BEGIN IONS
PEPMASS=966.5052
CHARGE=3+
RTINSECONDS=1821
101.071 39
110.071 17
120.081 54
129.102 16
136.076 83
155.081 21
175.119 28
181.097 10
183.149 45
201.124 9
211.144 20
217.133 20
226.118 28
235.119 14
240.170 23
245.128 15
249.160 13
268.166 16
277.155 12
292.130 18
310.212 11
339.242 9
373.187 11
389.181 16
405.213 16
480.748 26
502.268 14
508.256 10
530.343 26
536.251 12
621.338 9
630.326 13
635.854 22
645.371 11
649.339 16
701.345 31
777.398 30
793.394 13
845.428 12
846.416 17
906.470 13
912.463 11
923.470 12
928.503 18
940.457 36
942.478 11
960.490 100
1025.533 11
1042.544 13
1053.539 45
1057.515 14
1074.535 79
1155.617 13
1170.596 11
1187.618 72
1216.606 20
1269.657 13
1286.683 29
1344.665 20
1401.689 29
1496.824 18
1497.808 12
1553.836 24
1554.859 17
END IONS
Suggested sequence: FPQYLQYLYQGPIVLNPW[Dioxidation]DQVKR
Est. probability: 0.75
Alternatives: PFQYLQYLYQGPIVLNPW[Dioxidation]DQVKR, probability 0.05; another sequence or form, probability 0.20
Two adjacent residues could be the other way round.
Fragment assignments, taking the likeliest candidate: 960.490 y7, 136.076 Y immonium, 1074.535 y8, 1187.618 y9, 120.081 F immonium, 1053.539 b8, 183.149 PI-CO internal, 101.071 Q immonium, 940.457 b7, 777.398 b6, 1286.683 y10, 1401.689 b11, 175.119 y1, 226.118 PQ internal, 530.343 y4, 480.748 y7 2+, 1553.836 y13, 155.081 GP internal, 217.133 a2, 1216.606 b9, 211.144 PI internal, 1344.665 b10, 292.130 QY internal, 1496.824 y12, 846.416 y6-NH3, 268.166 GPI internal, 389.181 PQY internal, 649.339 b5, 405.213 QYL internal, 245.128 b2, 1057.515 y8-NH3, 502.268 PQYL internal, 630.326 PQYLQ internal, 1269.657 y10-NH3, 793.394 PQYLQY internal, 249.160 YL-CO internal, 277.155 YL internal, 845.428 y6-H2O, 536.251 b4, 373.187 b3, 310.212 PIV internal, 942.478 y7-H2O, 1170.596 y9-NH3, 645.371 y5, 912.463 a7, 508.256 a4, 621.338 a5

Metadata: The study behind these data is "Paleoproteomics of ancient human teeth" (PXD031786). Biological source: Homo sapiens. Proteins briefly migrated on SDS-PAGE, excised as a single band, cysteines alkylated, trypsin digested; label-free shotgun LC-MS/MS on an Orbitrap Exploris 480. Experimental condition: material: ancient tooth. Digestion of the proteins employed trypsin. Acquired on Orbitrap Exploris 480.